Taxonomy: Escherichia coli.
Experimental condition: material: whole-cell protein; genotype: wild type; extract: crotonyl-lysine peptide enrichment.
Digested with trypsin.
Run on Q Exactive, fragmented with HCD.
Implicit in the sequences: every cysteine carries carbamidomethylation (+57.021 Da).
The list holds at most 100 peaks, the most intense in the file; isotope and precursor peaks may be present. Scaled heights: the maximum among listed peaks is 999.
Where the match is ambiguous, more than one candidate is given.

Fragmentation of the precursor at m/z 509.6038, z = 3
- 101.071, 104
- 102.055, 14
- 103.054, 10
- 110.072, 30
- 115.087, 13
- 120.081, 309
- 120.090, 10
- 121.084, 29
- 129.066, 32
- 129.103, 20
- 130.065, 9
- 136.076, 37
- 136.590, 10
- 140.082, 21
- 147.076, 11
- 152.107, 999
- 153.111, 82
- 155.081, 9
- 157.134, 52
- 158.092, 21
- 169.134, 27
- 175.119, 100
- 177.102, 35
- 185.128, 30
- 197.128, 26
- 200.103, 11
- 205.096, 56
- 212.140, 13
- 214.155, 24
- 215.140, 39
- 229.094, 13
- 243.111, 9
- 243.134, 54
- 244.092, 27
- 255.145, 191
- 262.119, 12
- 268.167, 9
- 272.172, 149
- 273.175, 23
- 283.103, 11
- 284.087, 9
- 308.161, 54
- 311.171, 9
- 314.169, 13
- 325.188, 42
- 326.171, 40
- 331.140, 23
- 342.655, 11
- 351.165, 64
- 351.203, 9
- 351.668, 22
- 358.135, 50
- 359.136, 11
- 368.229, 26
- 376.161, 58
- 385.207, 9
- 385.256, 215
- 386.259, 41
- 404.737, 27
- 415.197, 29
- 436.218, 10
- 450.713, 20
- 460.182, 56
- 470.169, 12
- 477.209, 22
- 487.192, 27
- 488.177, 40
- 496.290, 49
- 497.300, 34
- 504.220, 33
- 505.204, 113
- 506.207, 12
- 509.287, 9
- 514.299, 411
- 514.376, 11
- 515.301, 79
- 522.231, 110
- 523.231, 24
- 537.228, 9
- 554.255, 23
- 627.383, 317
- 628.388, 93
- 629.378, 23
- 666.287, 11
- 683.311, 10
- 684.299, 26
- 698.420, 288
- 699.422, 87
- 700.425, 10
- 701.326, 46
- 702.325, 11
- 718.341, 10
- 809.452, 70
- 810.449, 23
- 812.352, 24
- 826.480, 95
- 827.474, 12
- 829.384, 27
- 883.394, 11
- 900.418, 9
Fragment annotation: y4 at 514.299; y5 at 627.383; Imm-F at 120.081; y6 at 698.420; y3 at 385.256; y2-NH3 at 255.145; y2 at 272.172; b5 at 505.204; Imm-Q at 101.071; y1 at 175.119; y7 at 826.480; y5 iso1 at 628.388; y6 iso1 at 699.422; y4 iso1 at 515.301; y7-NH3 at 809.452; b6^2 at 351.165; b4 at 376.161; b2 at 205.096; internal-LE at 243.134; internal-EK[+68.0262]-H2O at 308.161; internal-AL-CO at 157.134; internal-GGNE at 358.135; y4-H2O at 496.290; b6 at 701.326; internal-K[+68.0262]Q at 325.188; y3 iso1 at 386.259; internal-EK[+68.0262] at 326.171; b5-NH3 at 488.177; internal-LE-CO at 215.140; a2 at 177.102; internal-AL at 185.128; Imm-F iso1 at 121.084; b7^2 at 415.197; b5-H2O at 487.192; b7 at 829.384; y7-H2O^2 at 404.737; internal-NE at 244.092; b6-NH3 at 684.299; y3-NH3 at 368.229; b7-NH3 at 812.352; y7-NH3 iso1 at 810.449; y2 iso1 at 273.175; a5 at 477.209; b6^2 iso1 at 351.668; y1-NH3 at 158.092; b8^2 at 450.713; Imm-E at 102.055; internal-ALE at 314.169; internal-GGN at 229.094; b5 iso1 at 506.207; b3 at 262.119; internal-GGNE iso1 at 359.136; internal-QA at 200.103; b6-NH3^2 at 342.655; b8-NH3 at 883.394; b6 iso1 at 702.325; y2^2 at 136.590; b6-H2O at 683.311; y6 iso2 at 700.425; b8 at 900.418
Sequence: FGGNEK[+68.0262]QALELPR
How sure: 99%
Other contenders: n/a
PTMs: crotonylation on K6
Calculated mass: 1525.7889 Da
Precursor mass error: +0.4 ppm
Explained intensity: 68%
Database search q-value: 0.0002
Stretches of unproven order: F1-G2